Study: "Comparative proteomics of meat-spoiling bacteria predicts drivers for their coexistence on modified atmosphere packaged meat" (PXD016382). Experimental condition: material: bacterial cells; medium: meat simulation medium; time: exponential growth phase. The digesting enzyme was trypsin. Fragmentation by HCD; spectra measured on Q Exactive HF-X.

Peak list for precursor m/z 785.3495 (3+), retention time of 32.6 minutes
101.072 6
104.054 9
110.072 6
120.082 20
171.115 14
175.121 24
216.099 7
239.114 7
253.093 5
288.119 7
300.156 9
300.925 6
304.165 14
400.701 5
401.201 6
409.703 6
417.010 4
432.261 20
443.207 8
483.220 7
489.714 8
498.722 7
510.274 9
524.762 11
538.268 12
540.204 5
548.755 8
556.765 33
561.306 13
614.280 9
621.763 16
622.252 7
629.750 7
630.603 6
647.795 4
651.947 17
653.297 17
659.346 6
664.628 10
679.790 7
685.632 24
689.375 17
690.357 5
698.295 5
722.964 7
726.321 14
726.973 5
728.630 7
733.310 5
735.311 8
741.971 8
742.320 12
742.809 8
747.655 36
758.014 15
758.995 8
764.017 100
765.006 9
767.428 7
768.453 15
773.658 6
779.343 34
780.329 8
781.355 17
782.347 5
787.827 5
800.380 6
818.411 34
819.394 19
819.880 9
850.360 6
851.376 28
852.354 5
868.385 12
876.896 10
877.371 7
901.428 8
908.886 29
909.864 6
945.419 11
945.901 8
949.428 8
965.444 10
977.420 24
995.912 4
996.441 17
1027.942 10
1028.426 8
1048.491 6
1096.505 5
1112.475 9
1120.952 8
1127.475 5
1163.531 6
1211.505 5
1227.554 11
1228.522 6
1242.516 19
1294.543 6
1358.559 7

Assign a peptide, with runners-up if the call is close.
IGETHDGASQMDFM(+15.99)EQEKER (99%)

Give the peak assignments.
{"101.072": "immonium Q", "104.054": "immonium M", "110.072": "immonium H", "120.082": "immonium F", "171.115": "b_2", "175.121": "y_1", "216.099": "internal SQ", "253.093": "internal HD", "300.156": "b_3", "304.165": "y_2", "400.701": "y_6-H2O^2+", "401.201": "b_4", "409.703": "y_6^2+", "432.261": "y_3", "483.220": "y_7^2+", "489.714": "b_10-H2O^2+", "498.722": "b_10^2+", "510.274": "a_5", "524.762": "y_8-CH4SO^2+", "538.268": "b_5", "556.765": "y_8^2+", "561.306": "y_4", "614.280": "y_9^2+", "621.763": "b_12^2+", "647.795": "y_10-CH4SO^2+", "653.297": "b_6", "679.790": "y_10^2+", "685.632": "y_17^3+", "689.375": "y_5", "735.311": "y_11-NH3^2+", "747.655": "y_19^3+", "764.017": "precursor-CH4SO^3+", "779.343": "precursor-H2O^3+", "781.355": "b_8", "800.380": "y_6-H2O", "818.411": "y_6", "850.360": "b_9-H2O", "851.376": "y_14^2+", "868.385": "b_9", "908.886": "y_15^2+", "945.419": "y_16-CH4SO^2+", "965.444": "y_7", "977.420": "y_16^2+", "996.441": "b_10", "1027.942": "y_17^2+", "1112.475": "y_19-NH3^2+", "1120.952": "y_19^2+", "1127.475": "b_11", "1227.554": "y_9", "1242.516": "b_12", "1358.559": "y_10"}